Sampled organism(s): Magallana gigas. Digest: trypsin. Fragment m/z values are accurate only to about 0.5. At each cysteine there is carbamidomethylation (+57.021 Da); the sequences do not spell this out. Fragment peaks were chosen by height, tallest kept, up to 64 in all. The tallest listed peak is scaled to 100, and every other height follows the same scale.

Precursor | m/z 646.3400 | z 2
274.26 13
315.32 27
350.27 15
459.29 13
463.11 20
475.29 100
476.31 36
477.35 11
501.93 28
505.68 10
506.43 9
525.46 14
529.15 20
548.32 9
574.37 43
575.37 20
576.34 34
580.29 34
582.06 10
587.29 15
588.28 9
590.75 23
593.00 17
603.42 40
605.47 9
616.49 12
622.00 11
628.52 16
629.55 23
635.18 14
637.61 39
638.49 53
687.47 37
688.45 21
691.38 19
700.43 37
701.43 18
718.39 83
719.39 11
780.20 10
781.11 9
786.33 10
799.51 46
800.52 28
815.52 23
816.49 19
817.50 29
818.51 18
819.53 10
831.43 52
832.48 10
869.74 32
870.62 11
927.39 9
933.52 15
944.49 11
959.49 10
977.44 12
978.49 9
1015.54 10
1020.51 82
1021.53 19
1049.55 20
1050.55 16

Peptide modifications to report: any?
No modifications to list.

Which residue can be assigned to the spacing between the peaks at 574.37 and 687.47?
It works out to 113.10, which fits leucine or isoleucine (L/I) (residue mass 113.08).

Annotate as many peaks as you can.
315.32	y_3+ +PAK
475.29	y_4+ +C
574.37	y_5+ +V
687.47	y_6+ +L
815.52	y_7+ +Q
1049.55	y_9+ +SF
525.46	y_9++
582.06	y_10++ +L
605.47	b_5+
718.39	b_6+ +L
817.50	b_7+ +V
977.44	b_8+ +C
459.29	b_4-H2O+
587.29	b_5-H2O+
700.43	b_6-H2O+
799.51	b_7-H2O+
959.49	b_8-H2O+
637.61	prec-H2O++
476.31	y_4+ 13C
575.37	y_5+ 13C
688.45	y_6+ 13C
719.39	b_6+ 13C
818.51	b_7+ 13C
978.49	b_8+ 13C
1050.55	y_9+ 13C

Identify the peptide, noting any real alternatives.
ELSFQLVCPAK
Probability: 99%

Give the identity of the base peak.
It is y_4+ at m/z 475.29: the last 4 residues (CPAK), charge 1+.